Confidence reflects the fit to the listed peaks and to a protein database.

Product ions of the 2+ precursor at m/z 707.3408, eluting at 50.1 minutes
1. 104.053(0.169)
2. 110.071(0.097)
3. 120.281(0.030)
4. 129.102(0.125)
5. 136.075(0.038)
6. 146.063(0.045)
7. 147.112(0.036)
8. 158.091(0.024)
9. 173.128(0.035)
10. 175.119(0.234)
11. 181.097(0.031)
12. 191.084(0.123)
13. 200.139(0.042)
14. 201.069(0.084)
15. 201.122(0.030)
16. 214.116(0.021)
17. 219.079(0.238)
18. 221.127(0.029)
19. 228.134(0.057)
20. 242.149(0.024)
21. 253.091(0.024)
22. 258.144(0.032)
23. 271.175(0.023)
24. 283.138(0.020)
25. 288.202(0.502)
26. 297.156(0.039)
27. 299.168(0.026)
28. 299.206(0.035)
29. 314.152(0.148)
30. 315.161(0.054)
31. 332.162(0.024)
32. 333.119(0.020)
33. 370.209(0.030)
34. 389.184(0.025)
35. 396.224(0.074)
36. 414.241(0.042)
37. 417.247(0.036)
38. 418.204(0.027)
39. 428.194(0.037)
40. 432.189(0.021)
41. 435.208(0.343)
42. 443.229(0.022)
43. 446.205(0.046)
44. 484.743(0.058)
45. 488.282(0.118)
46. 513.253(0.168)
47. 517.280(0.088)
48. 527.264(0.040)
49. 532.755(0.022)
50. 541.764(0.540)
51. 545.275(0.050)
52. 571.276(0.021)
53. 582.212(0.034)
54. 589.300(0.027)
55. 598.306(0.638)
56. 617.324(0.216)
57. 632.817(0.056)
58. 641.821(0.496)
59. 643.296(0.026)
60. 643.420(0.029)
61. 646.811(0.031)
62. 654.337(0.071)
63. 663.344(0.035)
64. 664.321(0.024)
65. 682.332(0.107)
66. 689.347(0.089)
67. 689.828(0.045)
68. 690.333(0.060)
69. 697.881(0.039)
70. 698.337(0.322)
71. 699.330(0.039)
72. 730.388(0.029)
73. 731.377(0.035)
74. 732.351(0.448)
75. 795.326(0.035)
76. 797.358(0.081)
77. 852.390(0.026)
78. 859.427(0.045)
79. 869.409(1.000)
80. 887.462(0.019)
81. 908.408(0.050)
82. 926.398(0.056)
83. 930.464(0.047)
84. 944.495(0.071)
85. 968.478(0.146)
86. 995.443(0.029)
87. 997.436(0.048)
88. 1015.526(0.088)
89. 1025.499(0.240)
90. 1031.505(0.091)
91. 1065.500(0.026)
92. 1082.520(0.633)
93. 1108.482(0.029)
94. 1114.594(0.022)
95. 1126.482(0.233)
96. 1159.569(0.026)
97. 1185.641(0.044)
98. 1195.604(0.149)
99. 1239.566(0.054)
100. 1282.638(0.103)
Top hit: MSLGGVHDEAEIR, 0.99
Mods: none | Theoretical neutral mass: 1412.6718 Da | Error: -3.4 ppm | Cleavages seen: 12 of 12 | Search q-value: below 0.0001 | Observed mass: 1412.667 Da
Fragment ions: y1 at 175.119, y2 at 288.202, y3 at 417.247, y4 at 488.282, y5 at 617.324, y6 at 732.351, y7 at 869.409, y7(2+) at 435.208, y8 at 968.478, y8(2+) at 484.743, y9 at 1025.499, y9(2+) at 513.253, y10 at 1082.520, y10(2+) at 541.764, y11 at 1195.604, y11(2+) at 598.306, y12 at 1282.638, y12(2+) at 641.821, b2 at 219.079, b3 at 332.162, b4 at 389.184, b5 at 446.205, b6 at 545.275, b7 at 682.332, b8 at 797.358, b9 at 926.398, b10 at 997.436, b11 at 1126.482, b12 at 1239.566, y1-17 at 158.091, y2-17 at 271.175, y7-17 at 852.390, y10-17 at 1065.500, y10-18(2+) at 532.755, y11-18(2+) at 589.300, y12-18(2+) at 632.817, b2-18 at 201.069, b3-18 at 314.152, b5-18 at 428.194, b6-18 at 527.264, b7-18 at 664.321, a2 at 191.084, a6 at 517.280, a7 at 654.337, precursor-18(2+) at 698.337, internal SL-28 at 173.128, internal SL at 201.122, internal GGV at 214.116, internal HD at 253.091, internal SLG at 258.144, immonium M at 104.053, immonium H at 110.071
Probable second peptide in the scan: QVAVAGGVSANNGLR/2 at m/z 706.88, with b2 at 228.134, y7 at 731.377, y9 at 887.462, y10 at 944.495, y11 at 1015.526, y12 at 1114.594

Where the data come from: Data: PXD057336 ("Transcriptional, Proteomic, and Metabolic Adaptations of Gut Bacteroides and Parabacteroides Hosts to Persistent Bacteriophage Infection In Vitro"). The proteins had been digested by trypsin. Fragmentation: HCD; instrument: Orbitrap Exploris 480.